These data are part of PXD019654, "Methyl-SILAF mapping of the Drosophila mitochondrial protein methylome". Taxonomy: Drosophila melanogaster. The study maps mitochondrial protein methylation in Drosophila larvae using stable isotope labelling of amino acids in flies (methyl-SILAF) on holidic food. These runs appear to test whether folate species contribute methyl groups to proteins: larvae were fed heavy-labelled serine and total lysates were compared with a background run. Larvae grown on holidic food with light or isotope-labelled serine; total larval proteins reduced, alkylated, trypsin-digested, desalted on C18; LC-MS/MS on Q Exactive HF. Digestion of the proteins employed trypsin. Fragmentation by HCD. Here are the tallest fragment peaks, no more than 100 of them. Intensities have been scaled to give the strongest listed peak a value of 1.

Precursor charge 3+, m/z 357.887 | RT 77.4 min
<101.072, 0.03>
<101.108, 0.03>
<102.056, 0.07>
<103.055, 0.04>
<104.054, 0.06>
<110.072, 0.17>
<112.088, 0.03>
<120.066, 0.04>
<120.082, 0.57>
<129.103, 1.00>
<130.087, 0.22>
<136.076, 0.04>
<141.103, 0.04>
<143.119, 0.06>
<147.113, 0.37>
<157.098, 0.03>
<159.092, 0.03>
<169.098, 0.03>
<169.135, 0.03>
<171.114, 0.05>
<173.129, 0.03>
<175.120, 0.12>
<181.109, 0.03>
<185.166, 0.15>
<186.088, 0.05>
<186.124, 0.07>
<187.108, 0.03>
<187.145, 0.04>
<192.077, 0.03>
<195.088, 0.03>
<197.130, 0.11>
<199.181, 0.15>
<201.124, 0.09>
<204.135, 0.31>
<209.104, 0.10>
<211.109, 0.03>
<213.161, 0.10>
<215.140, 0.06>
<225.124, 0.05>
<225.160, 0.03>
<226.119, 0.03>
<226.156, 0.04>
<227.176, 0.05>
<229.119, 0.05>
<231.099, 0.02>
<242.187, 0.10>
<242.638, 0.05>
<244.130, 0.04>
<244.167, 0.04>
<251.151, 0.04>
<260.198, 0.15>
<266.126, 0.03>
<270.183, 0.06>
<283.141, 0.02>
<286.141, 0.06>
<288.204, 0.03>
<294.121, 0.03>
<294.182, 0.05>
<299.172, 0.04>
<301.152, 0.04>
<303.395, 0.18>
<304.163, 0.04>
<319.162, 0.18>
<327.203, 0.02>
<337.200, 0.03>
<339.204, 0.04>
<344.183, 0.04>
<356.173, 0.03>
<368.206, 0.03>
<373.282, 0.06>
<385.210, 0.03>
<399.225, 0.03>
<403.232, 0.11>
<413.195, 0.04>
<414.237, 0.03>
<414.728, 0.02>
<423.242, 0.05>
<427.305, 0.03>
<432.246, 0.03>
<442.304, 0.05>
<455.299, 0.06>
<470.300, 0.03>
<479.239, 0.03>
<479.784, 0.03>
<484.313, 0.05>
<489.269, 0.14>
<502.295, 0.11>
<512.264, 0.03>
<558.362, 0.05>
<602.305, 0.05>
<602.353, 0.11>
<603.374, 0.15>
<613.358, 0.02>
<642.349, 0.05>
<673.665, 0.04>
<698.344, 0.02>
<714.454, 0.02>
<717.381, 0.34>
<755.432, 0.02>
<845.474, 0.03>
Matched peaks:
- 101.108: immonium K
- 129.103: y1-H2O
- 130.087: y1-NH3
- 147.113: y1
- 169.135: b3-H2O++
- 186.124: y2-H2O
- 187.108: y2-NH3
- 199.181: a2
- 204.135: y2
- 227.176: b2
- 286.141: int. DLG
- 301.152: y3-H2O
- 319.162: y3
- 399.225: int. DLGL
- 414.237: y4-H2O
- 414.728: y8-NH3++
- 423.242: y8++
- 432.246: y4
- 442.304: a4
- 470.300: b4
- 479.784: y9++
- 489.269: y5
- 602.353: y6
- 717.381: y7
- 845.474: y8
Ranking: {"ILKDLGLDGK": 0.99}
Formula: C48H86N12O15
Calculated mass: 1070.6336 Da
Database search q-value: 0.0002
Source protein: Large ribosomal subunit protein uL30m (mRpL30, Q8SYI9)
Protein's organism: Drosophila melanogaster
Neutral mass: 1070.639 Da